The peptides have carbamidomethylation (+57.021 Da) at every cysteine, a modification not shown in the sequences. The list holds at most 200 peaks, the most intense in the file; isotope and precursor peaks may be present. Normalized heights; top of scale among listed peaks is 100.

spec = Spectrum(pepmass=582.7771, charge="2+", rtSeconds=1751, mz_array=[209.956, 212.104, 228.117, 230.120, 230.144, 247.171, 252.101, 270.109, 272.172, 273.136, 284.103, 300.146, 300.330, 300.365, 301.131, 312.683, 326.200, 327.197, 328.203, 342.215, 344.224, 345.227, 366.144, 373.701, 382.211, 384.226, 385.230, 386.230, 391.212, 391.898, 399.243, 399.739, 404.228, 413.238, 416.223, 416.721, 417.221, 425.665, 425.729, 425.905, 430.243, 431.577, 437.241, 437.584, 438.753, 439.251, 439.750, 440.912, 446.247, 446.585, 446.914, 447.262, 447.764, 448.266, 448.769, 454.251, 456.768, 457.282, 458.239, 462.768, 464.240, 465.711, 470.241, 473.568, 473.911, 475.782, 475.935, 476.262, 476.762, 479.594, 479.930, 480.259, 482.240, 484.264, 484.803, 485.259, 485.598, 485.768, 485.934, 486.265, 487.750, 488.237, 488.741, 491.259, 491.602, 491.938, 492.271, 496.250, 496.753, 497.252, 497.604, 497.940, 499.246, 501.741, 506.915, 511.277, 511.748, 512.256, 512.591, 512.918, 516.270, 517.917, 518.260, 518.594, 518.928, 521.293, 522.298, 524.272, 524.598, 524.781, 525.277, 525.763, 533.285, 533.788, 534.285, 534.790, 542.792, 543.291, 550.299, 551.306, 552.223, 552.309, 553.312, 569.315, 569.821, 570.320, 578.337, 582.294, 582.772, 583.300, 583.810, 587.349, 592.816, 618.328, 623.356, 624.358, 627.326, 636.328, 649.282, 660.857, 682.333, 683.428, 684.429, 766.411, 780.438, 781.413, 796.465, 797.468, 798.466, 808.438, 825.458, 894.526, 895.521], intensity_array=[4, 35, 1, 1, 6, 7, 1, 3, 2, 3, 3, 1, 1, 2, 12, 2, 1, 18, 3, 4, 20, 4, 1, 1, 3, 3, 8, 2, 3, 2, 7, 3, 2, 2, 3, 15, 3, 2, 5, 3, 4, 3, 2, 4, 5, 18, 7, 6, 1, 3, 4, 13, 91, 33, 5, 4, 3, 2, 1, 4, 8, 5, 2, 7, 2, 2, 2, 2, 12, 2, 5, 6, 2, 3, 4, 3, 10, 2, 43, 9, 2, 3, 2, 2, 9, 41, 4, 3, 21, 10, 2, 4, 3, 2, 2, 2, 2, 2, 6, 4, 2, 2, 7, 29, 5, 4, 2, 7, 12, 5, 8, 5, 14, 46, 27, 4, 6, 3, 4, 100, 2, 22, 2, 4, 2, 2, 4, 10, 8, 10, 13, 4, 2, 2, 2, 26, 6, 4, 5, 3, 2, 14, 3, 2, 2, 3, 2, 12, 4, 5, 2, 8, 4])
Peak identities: y5-H3PO4 551.306; y8-H3PO4++ 447.764; precursor-H3PO4++ 533.788; y8-H3PO4++ iso1 448.266; precursor-H3PO4++ iso1 534.285; y5-H3PO4 iso1 552.309; y8++ 496.753; internal PNK(+4.03) 344.224; y6-H3PO4 683.428; y7-H3PO4 797.468; y8++ iso1 497.252; y8-H3PO4 894.526; y3 385.230; y5 649.282; y8-H3PO4++ iso2 448.769; precursor-H3PO4++ iso2 534.790; y7-H3PO4 iso1 798.466; y4-H3PO4 454.251; y6-H3PO4++ 342.215; internal PNK(+4.03) iso1 345.227; y6-H3PO4 iso1 684.429; b3 270.109; y8-NH3++ 488.237; b5-NH3 499.246; y4 552.223; y5-H3PO4 iso2 553.312; y8-NH3++ iso1 488.741; b5 516.270; y3 iso1 386.230; y8-H2O++ 487.750; b3-H2O 252.101; b4-H2O 366.144
Call: GDPNK(+4.03)PS(+79.97)GFR(+6.02) (99%)
Calculated monoisotopic mass: 1163.5370 Da | Explained intensity: 41% | Cleavages seen: 5 of 9 | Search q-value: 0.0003 | Protein's organism: Homo sapiens | Neutral mass: 1163.540 Da | Order not fixed by the main ion series: G1-D2, N4-K5, G8-R10

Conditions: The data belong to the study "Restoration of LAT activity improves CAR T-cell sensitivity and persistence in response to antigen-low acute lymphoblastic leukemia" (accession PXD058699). Source organism: Homo sapiens. The sample: strain: Jurkat (CD22BBz CAR clone) co-incubated with NALM6; material: cells; time: 15 min co-incubation; extract: phosphopeptides (TiO2 and Fe-NTA enrichment); fraction: high pH fraction 11. The proteins had been digested by trypsin. The instrument was Q Exactive HF-X, and the fragmentation method was HCD.